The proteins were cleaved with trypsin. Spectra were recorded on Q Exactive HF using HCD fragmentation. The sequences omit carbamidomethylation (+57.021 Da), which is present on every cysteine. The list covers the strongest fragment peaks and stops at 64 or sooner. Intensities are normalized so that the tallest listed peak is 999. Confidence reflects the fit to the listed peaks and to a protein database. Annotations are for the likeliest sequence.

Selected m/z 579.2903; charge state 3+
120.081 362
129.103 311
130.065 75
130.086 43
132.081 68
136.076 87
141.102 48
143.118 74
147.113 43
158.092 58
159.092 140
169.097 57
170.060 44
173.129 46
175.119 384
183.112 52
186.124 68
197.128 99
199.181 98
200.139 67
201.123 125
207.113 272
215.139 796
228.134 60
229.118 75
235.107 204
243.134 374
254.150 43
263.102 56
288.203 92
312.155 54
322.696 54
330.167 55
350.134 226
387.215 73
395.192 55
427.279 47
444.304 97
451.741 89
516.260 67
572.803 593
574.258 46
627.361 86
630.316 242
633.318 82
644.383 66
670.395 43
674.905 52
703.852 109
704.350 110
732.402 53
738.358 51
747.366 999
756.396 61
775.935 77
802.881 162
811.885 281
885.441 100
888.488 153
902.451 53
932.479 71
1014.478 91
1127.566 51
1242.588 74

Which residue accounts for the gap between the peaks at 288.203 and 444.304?
With a residue mass of 156.101, arginine (R) matches the gap of 156.101.

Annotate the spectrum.
175.119 [y1+]; 288.203 [y2+]; 444.304 [y3+]; 644.383 [y5+]; 322.696 [y5++]; 387.215 [y6++]; 451.741 [y7++]; 516.260 [y8++]; 572.803 [y9++]; 630.316 [y10++]; 703.852 [y11++]; 747.366 [y12++]; 811.885 [y13++]; 243.134 [b2+]; 330.167 [b3+]; 158.092 [y1-NH3+]; 427.279 [y3-NH3+]; 627.361 [y5-NH3+]; 756.396 [y6-NH3+]; 885.441 [y7-NH3+]; 1014.478 [y8-NH3+]; 1127.566 [y9-NH3+]; 1242.588 [y10-NH3+]; 738.358 [y12-H2O++]; 802.881 [y13-H2O++]; 312.155 [b3-H2O+]; 574.258 [b5-H2O+]; 215.139 [a2+]; 201.123 [DL-CO internal]; 207.113 [SF-CO internal]; 229.118 [DL internal]; 235.107 [SF internal]; 263.102 [FD internal]; 350.134 [SFD internal]; 120.081 [imm F]; 704.350 [y11++ iso1]

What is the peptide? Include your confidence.
LESFDLEEEAERLR (confidence 99%)

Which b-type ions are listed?
b2 and b3.

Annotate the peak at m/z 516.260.
Assignment for m/z 516.260: y8++, i.e. the last 8 residues (EEEAERLR), charge 2+.

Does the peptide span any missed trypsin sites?
The chain stayed uncut after R12, which makes 1.